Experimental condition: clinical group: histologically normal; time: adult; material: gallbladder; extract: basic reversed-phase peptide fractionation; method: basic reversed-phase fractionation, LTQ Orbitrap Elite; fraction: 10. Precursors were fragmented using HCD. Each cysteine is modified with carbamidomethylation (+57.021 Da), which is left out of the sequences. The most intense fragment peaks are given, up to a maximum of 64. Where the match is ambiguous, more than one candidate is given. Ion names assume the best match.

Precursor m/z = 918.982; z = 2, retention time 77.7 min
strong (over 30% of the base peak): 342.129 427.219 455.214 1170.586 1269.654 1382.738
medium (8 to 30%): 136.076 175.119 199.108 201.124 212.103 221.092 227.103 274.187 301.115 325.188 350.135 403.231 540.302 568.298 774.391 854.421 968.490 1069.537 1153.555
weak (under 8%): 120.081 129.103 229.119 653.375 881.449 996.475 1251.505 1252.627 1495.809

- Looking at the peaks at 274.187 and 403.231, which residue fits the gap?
  The step is 129.044; glutamate (E) has residue mass 129.043 and matches it.

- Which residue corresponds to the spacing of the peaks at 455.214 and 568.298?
  The match is leucine or isoleucine (L/I): gap 113.084, residue mass 113.084.

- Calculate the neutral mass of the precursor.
  Applying (m/z − 1.00728) × 2 yields 1835.949 Da.

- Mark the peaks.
  175.119 (y1 +R) | 274.187 (y2 +V) | 403.231 (y3 +E) | 653.375 (y5 +HI) | 968.490 (y8 +SNN) | 1069.537 (y9 +T) | 1170.586 (y10 +T) | 1269.654 (y11 +V) | 1382.738 (y12 +I) | 1495.809 (y13 +I) | 227.103 (b2 +PE) | 342.129 (b3 +D) | 455.214 (b4 +I) | 568.298 (b5 +I) | 1153.555 (y10-NH3) | 1252.627 (y11-NH3) | 199.108 (a2) | 427.219 (a4) | 540.302 (a5) | 201.124 (int. VT) | 229.119 (int. DI)

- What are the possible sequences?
    PEDIIVTTSNNHIEVR 99%

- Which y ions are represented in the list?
  y1, y2, y3, y5, y8, y9, y10, y11, y12 and y13.